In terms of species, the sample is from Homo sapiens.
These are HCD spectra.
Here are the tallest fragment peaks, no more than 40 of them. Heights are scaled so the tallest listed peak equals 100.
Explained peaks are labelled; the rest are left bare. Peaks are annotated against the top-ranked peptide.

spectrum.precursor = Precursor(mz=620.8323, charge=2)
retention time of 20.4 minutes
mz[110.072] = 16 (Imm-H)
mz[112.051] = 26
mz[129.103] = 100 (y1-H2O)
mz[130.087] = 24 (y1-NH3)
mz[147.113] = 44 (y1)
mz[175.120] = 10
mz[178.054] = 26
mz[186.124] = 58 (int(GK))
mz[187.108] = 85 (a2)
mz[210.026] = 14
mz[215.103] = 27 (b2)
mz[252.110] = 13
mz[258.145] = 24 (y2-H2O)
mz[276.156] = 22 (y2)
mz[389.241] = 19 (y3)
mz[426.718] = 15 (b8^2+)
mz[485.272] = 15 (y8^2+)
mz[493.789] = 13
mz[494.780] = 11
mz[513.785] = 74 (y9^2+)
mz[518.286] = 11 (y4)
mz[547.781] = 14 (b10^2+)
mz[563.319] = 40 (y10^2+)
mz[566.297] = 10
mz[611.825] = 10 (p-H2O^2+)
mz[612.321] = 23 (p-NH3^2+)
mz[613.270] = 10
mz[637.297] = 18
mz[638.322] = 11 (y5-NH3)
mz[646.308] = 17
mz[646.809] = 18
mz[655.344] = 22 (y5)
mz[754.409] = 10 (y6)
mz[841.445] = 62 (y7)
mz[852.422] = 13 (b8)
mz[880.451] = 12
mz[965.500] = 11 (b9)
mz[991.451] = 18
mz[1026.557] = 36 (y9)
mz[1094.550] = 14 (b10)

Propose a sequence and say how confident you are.
DVGKSVHELEK (prob. 99%)

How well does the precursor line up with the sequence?
A theoretical m/z of 620.8302 puts the error at +3.3 ppm.

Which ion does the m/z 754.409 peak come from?
m/z 754.409 = y6; the last 6 residues (VHELEK), charge 1+.

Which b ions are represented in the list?
b2, b8, b9 and b10.

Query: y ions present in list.
y1, y2, y3, y4, y5, y6, y7, y8, y9 and y10.